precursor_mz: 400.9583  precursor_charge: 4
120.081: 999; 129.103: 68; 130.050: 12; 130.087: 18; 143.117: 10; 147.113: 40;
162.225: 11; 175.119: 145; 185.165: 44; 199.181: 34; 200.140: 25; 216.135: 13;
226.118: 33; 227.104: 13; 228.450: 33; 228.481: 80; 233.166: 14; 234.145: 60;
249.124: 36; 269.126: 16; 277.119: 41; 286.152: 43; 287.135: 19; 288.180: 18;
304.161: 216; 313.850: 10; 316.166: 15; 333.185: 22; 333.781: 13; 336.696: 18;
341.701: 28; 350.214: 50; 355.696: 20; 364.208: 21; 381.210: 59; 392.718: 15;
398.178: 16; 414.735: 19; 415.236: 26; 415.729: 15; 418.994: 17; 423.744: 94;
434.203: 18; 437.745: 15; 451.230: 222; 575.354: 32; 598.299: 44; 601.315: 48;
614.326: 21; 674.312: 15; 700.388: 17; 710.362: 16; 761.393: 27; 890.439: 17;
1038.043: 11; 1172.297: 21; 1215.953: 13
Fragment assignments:
y1 +R	175.119
y2 +E	304.161
y3 +F	451.230
y3^2	226.118
y4 +F	598.299
b5	614.326
b6^2 +I	364.208
b7^2 +F	437.745
y2-H2O	286.152
y2-NH3	287.135
y3-NH3	434.203
b2-NH3	227.104
b6-NH3^2	355.696
a2	216.135
int FE-CO	249.124
int FE	277.119
imm(F)	120.081
Proposed sequence: KDKQNIFEFFER (0.99)
Elemental formula: C74H109N19O21
Mass error: -0.3 ppm
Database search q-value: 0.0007

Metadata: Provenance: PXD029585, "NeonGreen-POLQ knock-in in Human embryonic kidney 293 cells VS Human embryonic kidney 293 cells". The sample under study is from Homo sapiens. Recorded for this sample: strain: HEK-293T; material: nuclear extract; extract: mNeonGreen-Trap immunoprecipitation. Proteolytic enzyme: trypsin. Recorded with HCD fragmentation (instrument: Orbitrap Exploris 480).